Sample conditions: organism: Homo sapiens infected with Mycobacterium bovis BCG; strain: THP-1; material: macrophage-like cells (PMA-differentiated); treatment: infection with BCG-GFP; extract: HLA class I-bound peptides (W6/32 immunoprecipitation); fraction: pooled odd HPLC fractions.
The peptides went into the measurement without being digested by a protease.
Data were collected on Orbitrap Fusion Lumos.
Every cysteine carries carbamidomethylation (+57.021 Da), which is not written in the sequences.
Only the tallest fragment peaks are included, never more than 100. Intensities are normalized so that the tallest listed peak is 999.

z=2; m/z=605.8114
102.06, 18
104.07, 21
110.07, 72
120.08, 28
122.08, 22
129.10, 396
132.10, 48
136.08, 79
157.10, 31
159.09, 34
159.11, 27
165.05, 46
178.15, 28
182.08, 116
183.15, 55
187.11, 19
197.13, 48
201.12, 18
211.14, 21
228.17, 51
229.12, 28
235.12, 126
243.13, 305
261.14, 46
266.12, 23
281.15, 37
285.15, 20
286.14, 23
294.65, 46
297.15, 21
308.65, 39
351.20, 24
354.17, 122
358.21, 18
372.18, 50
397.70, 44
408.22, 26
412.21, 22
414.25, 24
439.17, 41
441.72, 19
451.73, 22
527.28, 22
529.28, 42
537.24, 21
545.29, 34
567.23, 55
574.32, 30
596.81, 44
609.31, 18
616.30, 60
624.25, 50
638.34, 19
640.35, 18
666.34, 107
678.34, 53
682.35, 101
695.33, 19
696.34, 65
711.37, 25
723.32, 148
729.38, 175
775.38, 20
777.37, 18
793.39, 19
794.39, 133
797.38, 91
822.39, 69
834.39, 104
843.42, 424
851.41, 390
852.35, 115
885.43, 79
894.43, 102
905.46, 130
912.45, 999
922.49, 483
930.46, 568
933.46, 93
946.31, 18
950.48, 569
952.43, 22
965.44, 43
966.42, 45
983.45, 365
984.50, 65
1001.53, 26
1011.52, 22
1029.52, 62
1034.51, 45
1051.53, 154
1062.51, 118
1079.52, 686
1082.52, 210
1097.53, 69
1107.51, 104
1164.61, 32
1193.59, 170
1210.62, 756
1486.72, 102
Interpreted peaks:
102.06: imm. E
110.07: imm. H
132.10: y1
159.09: imm. W
211.14: b2-NH3
228.17: b2
243.13: y2-H2O
261.14: y2
285.15: int QGV
286.14: int GVE
397.70: b6++
414.25: b3
439.17: int WDH
527.28: y5-H2O
529.28: b4
545.29: y5
567.23: int WDHQ
596.81: prec-H2O++
638.34: a5
666.34: b5
682.35: y6
777.37: b6-NH3
794.39: b6
797.38: y7
834.39: b7-NH3
851.41: b7
922.49: a8
933.46: b8-NH3
950.48: b8
965.44: y8-H2O
966.42: y8-NH3
983.45: y8
1051.53: a9
1062.51: b9-NH3
1079.52: b9
1082.52: y9
1210.62: prec
Candidate: KVWDHQGVEL - 0.90
Modifications: none
Formula: C55H83N15O16
Theoretical neutral mass: 1209.6142 Da
Precursor mass error: -4.9 ppm
Share of listed intensity explained: 50%
Cleavages seen: 9 of 9
Precursor neutral mass: 1209.608 Da